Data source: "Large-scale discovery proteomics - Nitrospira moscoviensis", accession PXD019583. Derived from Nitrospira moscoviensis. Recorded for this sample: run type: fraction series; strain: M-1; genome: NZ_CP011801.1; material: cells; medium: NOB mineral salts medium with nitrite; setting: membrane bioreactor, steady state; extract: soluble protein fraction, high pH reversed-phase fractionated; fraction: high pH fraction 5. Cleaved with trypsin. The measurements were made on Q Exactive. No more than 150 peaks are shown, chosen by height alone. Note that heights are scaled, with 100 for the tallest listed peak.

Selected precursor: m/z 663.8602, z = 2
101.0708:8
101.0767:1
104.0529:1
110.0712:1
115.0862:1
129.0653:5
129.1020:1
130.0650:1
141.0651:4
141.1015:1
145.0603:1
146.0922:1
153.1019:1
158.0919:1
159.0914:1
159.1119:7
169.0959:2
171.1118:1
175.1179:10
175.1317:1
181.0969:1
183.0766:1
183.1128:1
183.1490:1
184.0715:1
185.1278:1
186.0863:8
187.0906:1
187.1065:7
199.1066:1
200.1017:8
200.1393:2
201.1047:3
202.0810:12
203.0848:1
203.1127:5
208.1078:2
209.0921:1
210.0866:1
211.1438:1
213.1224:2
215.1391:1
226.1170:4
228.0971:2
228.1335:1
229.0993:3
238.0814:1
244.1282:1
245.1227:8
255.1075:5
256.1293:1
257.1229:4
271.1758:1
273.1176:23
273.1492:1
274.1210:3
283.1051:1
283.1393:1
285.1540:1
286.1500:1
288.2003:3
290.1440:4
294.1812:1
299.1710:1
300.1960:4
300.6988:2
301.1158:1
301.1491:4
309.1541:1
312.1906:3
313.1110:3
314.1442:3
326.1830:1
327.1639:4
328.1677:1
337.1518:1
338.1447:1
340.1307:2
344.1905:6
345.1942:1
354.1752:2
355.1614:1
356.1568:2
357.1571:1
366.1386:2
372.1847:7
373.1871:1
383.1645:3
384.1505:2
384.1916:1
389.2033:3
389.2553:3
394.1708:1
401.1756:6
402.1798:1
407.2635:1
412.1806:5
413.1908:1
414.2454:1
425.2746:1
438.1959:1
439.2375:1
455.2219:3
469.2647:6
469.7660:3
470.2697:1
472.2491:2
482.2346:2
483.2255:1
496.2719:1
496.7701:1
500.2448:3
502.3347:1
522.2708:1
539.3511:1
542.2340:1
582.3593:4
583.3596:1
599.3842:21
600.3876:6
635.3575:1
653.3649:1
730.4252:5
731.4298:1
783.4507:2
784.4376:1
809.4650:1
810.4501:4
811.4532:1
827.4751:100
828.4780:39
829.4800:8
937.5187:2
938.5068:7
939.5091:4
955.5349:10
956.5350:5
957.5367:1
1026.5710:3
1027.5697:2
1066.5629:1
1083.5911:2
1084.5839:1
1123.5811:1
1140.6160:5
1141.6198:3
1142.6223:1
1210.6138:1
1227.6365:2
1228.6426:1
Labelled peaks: 175.12 y1 +R | 288.20 y2 +L | 502.33 y4 +LT | 599.38 y5 +P | 730.43 y6 +M | 827.48 y7 +P | 414.25 y7 2+ | 955.53 y8 +Q | 1026.57 y9 +A | 1083.59 y10 +G | 1140.62 y11 +G | 1227.64 y12 +S | 187.11 b2 +VS | 244.13 b3 +G | 301.15 b4 +G | 372.18 b5 +A | 500.24 b6 +Q | 158.09 y1-NH3 | 271.18 y2-NH3 | 582.36 y5-NH3 | 809.47 y7-H2O | 810.45 y7-NH3 | 937.52 y8-H2O | 938.51 y8-NH3 | 469.26 y8-H2O 2+ | 1066.56 y10-NH3 | 1123.58 y11-NH3 | 1210.61 y12-NH3 | 169.10 b2-H2O | 226.12 b3-H2O | 283.14 b4-H2O | 354.18 b5-H2O | 482.23 b6-H2O | 159.11 a2 | 344.19 a5 | 472.25 a6 | 129.07 int GA | 145.06 int SG | 183.15 int PL-CO | 184.07 int SGG-H2O | 186.09 int GGA | 200.10 int AQ | 201.10 int PM-CO | 202.08 int SGG | 211.14 int PL | 215.14 int LT | 229.10 int PM | 257.12 int GAQ | 273.12 int SGGA | 294.18 int PLT-H2O | 312.19 int PLT | 314.14 int GGAQ | 357.16 int QPM | 425.27 int PLTL | 439.24 int PMPL | 653.36 int PMPLTL | 101.07 imm Q | 104.05 imm M | 187.09 int GGA iso1 | 203.08 int SGG iso1 | 274.12 int SGGA iso1 | 345.19 a5 iso1 | 373.19 b5 iso1 | 469.77 y8-H2O 2+ iso1 | 470.27 y8-H2O 2+ iso2 | 583.36 y5-NH3 iso1 | 600.39 y5 iso1 | 731.43 y6 iso1 | 811.45 y7-NH3 iso1 | 828.48 y7 iso1 | 829.48 y7 iso2 | 939.51 y8-NH3 iso1 | 956.54 y8 iso1 | 957.54 y8 iso2 | 1027.57 y9 iso1 | 1141.62 y11 iso1 | 1142.62 y11 iso2 | 1228.64 y12 iso1
Peptide call: VSGGAQPMPLTLR
Chance of being right: 0.99
Runners-up: -
Modified residues: none
Calculated monoisotopic mass: 1325.7126 Da
Precursor error: -5.1 ppm
Backbone bonds with an ion: 11 of 12
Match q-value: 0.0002
Source protein: Plastocyanin-like domain-containing protein (NITMOv2_3660, A0A0K2GHG0)
Organism: Nitrospira moscoviensis
Neutral mass: 1325.706 Da
Stretches of unproven order: L10-T11